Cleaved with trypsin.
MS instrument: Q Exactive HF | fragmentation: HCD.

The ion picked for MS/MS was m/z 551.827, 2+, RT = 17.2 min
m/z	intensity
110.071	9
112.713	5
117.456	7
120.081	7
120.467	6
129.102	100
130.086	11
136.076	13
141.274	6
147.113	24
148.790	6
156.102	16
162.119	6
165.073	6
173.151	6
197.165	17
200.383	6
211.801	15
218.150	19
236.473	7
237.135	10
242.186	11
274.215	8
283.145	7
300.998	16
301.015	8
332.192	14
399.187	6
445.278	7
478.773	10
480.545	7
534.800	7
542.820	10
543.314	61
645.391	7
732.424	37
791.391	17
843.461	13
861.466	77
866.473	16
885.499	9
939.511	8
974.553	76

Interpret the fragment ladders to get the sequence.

For the precursor at m/z 551.827 in charge state 2+, the neutral mass is 1101.639 Da.

In the y series, reading runs from the C-terminus and begins at water plus a proton (19.018):
y1 147.113: +128.095 = K
y2 218.150: +71.037 = A
y3 332.192: +114.042 = N
y4 445.278: +113.086 = L/I
y? 645.391: +200.113 = tentatively L/I + S, or T + V, order unknown
y? 732.424: +87.033 = S
y? 861.466: +129.042 = E
y? 974.553: +113.087 = L/I
Subtract the last y ion from the whole peptide (MH+): 128.09 = K

From the N-terminus, the b series, with one proton (1.007) as its origin:
b2 242.186: +241.179 = tentatively K + L/I, order unknown
b? 885.499: +643.313 = a gap that this step does not resolve
Step from the final b ion to the whole peptide (MH+ - H2O): 199.14 = tentatively A + K, order unknown

Partial sequence: KLES<200.113>LNAK. Read L as L or I.

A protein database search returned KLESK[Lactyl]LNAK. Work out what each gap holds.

200.113 Da is K[Lactyl], whose residues add up to 200.116.
Its calculated mass is 1101.639 Da, and the precursor gives 1101.639.

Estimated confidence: highly likely
Marked peaks: 147.113 -> y1 | 218.150 -> y2 | 332.192 -> y3 | 445.278 -> y4 | 645.391 -> y5 | 732.424 -> y6 | 861.466 -> y7 | 974.553 -> y8 | 242.186 -> b2 | 885.499 -> b7 | 478.773 -> b8++ | 129.102 -> y1-H2O | 130.086 -> y1-NH3 | 843.461 -> y7-H2O | 939.511 -> b8-NH3 | 542.820 -> p-H2O++ | 543.314 -> p-NH3++